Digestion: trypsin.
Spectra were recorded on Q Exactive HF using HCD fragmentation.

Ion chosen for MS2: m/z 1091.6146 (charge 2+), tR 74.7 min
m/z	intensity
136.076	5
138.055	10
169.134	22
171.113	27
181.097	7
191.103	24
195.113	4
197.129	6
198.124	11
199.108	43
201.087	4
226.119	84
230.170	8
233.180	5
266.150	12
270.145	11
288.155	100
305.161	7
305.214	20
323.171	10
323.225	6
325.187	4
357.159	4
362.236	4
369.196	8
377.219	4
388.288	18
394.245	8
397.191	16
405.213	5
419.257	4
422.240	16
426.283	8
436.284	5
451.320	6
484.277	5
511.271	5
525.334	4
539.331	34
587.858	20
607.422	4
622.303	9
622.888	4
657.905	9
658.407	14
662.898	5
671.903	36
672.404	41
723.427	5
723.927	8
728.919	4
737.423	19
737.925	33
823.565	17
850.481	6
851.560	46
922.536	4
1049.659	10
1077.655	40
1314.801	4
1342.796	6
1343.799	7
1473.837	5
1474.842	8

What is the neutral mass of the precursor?
2181.215 Da; that is (m/z − 1.00728) times 2.

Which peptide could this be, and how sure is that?
  [+304.2071]-GGK[+304.2071]PEPPAMPQPVPTA: confident

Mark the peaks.
y2: 191.103
int. PPA: 266.150
y3-18: 270.145
y3: 288.155
whole tag: 305.214
int. PQP: 323.171
int. QPV: 325.187
int. MPQ: 357.159
b1: 362.236
int. PPAM: 397.191
b2: 419.257
int. PQPV: 422.240
y5: 484.277
int. PPAMPQ: 622.303
b8-18^2+: 662.898
b8^2+: 671.903
b8^2+ isotope: 672.404
b9^2+: 737.423
b9^2+ isotope: 737.925
a3: 823.565
b3: 851.560
a5: 1049.659
b5: 1077.655
a8: 1314.801
b8: 1342.796
b8 isotope: 1343.799
b9: 1473.837

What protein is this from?
Small ribosomal subunit protein uS3 (Rps3, P62908), residues 228 to 243.

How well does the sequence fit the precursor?
Taking 1091.6129 as the calculated m/z, the error equals +1.5 ppm.

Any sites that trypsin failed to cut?
Zero.

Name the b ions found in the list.
b1, b2, b3, b5, b8 and b9.